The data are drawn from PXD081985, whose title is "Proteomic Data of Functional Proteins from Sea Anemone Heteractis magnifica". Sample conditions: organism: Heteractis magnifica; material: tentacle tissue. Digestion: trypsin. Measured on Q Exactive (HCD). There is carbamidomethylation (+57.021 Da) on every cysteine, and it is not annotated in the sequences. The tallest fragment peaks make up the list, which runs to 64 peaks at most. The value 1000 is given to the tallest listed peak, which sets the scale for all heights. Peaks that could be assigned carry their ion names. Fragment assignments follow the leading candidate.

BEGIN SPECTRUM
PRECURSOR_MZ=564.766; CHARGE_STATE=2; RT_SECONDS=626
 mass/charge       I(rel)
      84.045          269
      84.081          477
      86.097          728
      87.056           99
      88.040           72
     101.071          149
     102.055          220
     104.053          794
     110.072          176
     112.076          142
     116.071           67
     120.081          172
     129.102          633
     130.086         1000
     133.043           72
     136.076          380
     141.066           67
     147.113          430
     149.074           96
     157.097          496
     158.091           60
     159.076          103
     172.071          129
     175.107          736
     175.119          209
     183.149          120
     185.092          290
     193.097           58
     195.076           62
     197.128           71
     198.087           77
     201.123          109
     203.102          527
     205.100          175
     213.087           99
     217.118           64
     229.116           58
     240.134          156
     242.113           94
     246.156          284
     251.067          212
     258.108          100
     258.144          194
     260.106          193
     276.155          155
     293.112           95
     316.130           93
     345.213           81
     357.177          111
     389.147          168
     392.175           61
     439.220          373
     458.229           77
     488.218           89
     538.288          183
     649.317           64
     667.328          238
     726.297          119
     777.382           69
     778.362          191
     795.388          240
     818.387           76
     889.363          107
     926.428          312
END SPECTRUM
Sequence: not identified